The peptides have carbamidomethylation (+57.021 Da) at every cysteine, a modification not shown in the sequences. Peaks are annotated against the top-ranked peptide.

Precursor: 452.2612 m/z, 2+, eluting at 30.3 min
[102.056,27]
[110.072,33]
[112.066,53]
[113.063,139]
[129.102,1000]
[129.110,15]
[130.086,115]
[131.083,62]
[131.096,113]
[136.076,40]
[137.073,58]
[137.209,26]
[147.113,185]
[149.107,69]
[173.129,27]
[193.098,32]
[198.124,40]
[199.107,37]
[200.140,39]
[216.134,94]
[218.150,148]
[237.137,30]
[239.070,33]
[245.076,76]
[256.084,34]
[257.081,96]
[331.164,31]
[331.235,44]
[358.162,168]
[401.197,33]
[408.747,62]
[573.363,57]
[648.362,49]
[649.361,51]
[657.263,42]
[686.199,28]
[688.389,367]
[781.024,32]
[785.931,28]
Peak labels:
| m/z | ion |
|---|---|
| 102.056 | immonium E |
| 129.102 | y1-H2O |
| 130.086 | y1-NH3 |
| 147.113 | y1 |
| 198.124 | b2-H2O |
| 199.107 | b2-NH3 |
| 200.140 | y2-H2O |
| 216.134 | b2 |
| 218.150 | y2 |
| 331.164 | b3 |
| 331.235 | y3 |
| 358.162 | int. DEL |
| 408.747 | y7 2+ |
| 573.363 | y5 |
| 688.389 | y6 |
Candidates, best first:
1. SKDELIAK: confident
Modifications: none
Molecular formula: C39H70N10O14
Calculated monoisotopic mass: 902.5073 Da
Precursor error: +0.6 ppm
Share of listed intensity explained: 67%
Cleavages seen: 6 of 7
Precursor neutral mass: 902.508 Da

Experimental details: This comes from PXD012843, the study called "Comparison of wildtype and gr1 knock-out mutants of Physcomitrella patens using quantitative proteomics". Sample: Physcomitrium patens. Recorded for this sample: material: protonema; treatment: low light; mixed genotypes: wild type background (plastid roGFP2 sensor line) and gr1 knockout. Protein digestion was performed with trypsin. MS2 spectra: HCD, acquired on Q Exactive.